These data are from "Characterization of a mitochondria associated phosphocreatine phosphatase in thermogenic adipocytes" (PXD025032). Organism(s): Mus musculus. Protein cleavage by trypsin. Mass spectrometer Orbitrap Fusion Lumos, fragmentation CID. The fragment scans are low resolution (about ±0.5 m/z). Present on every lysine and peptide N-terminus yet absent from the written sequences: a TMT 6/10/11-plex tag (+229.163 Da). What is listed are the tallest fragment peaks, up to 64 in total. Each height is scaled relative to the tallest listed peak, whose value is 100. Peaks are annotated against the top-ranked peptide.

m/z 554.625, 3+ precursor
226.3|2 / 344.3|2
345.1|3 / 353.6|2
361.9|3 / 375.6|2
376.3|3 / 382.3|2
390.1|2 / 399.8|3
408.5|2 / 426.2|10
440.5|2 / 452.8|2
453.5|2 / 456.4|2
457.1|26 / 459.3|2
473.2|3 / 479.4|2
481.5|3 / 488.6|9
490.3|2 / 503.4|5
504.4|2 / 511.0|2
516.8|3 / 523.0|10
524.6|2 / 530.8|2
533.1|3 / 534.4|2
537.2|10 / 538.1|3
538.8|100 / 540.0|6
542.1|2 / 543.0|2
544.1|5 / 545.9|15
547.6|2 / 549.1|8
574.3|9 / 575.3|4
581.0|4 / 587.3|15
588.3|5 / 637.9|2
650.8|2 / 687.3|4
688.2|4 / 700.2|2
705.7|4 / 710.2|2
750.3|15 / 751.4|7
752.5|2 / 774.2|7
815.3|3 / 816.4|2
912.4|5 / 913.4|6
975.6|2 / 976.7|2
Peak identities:
y_9 2+: 457.1
b_4: 750.3
b_3: 587.3
y_5: 574.3
b_7 2+: 488.6
b_4 M+1: 751.4
y_9: 912.4
b_3 M+1: 588.3
y_5 M+1: 575.3
y_8: 815.3
b_2: 473.2
b_1: 345.1
y_3: 390.1
y_8 M+1: 816.4
b_7: 975.6
First choice: DQNYPGAIAIHHP (very high, 99%)
Modifications: only the fixed ones
Formula: C72[13C]4H113N20[15N]O21
Intensity explained: 29%
Bonds covered: 8 of 12
Source protein: Protease 1 (P15636)
Organism: Achromobacter lyticus
Observed mass: 1660.853 Da
Cleavage: one end was not made by the enzyme
Order not shown by the fragments: G6-A7, A9-I10, H11-P13